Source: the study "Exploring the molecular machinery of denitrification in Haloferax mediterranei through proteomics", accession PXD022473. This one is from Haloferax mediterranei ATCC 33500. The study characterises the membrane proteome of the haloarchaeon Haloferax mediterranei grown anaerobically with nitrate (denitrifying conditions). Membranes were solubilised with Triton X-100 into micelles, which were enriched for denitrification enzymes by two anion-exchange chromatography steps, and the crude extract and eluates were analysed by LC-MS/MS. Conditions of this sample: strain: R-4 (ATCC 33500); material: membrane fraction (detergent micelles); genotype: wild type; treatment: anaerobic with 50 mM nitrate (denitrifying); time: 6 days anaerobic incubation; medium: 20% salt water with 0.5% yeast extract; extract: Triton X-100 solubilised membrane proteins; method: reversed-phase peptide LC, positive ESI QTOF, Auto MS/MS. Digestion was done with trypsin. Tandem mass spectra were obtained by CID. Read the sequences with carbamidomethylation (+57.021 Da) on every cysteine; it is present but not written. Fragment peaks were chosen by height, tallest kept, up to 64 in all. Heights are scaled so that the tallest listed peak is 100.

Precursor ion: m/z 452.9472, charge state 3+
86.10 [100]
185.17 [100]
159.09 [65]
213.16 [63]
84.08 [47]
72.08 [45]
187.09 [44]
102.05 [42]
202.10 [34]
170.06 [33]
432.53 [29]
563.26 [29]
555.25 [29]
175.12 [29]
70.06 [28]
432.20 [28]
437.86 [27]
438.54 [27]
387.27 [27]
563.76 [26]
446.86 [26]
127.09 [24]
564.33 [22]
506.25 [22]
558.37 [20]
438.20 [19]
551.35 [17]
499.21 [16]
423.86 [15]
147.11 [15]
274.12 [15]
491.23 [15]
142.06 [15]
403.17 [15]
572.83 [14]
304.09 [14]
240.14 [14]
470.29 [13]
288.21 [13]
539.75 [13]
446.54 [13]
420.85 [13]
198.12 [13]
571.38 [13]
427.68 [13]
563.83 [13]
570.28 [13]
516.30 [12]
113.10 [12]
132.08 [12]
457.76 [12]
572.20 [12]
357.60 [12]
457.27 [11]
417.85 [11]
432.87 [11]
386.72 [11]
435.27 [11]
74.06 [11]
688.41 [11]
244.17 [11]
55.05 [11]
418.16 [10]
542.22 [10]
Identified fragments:
mz,ion
72.08,imm(V)
74.06,imm(T)
86.10,imm(L/I)
102.05,imm(E)
175.12,y1
185.17,a2
213.16,b2
288.21,y2
387.27,y3
435.27,y7-H2O²⁺
470.29,b5
516.30,y9²⁺
551.35,b6-H2O
558.37,y4
563.83,y10-H2O²⁺
564.33,y10-NH3²⁺
572.83,y10²⁺
ID: VILGSVTEK(+43.01)VLR (prob. 0.90)
Modified residues: carbamylation on K9
Formula: C60H109N17O18
Share of listed intensity explained: 38%
Backbone bonds with an ion: 7 of 11
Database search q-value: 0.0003
Species: Haloferax mediterranei
Precursor neutral mass: 1355.820 Da